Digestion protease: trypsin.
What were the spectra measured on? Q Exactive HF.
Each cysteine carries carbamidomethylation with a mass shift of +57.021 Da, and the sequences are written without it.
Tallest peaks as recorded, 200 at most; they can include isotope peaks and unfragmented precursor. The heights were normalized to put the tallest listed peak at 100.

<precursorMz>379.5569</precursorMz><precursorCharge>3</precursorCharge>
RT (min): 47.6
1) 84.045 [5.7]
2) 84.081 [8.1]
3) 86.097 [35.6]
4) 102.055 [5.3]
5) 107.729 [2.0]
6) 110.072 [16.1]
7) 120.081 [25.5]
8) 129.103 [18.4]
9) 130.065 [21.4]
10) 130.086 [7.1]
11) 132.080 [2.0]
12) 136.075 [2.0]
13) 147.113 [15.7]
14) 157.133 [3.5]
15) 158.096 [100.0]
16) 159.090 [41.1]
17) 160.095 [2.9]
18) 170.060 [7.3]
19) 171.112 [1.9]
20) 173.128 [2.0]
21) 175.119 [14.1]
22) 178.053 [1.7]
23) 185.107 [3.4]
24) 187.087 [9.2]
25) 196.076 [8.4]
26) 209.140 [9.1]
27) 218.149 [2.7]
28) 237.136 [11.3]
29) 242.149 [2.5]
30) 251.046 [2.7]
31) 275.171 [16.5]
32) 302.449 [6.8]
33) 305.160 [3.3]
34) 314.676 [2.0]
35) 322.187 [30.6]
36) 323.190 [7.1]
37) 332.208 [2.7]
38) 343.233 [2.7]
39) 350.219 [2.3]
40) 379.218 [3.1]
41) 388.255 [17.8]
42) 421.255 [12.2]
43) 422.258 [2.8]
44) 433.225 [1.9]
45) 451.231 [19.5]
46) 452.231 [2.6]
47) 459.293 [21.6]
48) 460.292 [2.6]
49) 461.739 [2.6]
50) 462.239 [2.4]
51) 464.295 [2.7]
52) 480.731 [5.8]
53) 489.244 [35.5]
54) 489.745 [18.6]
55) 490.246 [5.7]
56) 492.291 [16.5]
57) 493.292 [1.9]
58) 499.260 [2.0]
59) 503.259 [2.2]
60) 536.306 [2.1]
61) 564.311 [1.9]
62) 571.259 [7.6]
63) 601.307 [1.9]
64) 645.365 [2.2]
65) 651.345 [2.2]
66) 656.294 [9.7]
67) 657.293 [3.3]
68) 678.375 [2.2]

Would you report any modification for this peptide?
No, there is none to report.

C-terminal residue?
Lysine, written K.

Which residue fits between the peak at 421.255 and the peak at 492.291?
The distance between the peaks is 71.036, which fits the residue mass of alanine (A), 71.037.

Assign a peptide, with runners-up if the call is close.
HVLAAWALGAK
How sure: confident

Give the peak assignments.
84.081  immonium K-NH3
86.097  immonium L/I
110.072  immonium H
129.103  y1-H2O
130.086  y1-NH3
147.113  y1
159.090  immonium W
160.095  immonium W iso1
209.140  a2
218.149  y2
237.136  b2
242.149  internal ALG
275.171  y3
314.676  y6-NH3(2+)
332.208  b3-H2O
350.219  b3
388.255  y4
421.255  b4
422.258  b4 iso1
459.293  y5
460.292  y5 iso1
464.295  a5
492.291  b5
493.292  b5 iso1
645.365  y6
678.375  b6

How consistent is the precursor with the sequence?
The expected m/z is 379.5573, making the error -1.2 ppm.

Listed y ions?
y1, y2, y3, y4, y5 and y6.

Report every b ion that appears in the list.
b2, b3, b4, b5 and b6.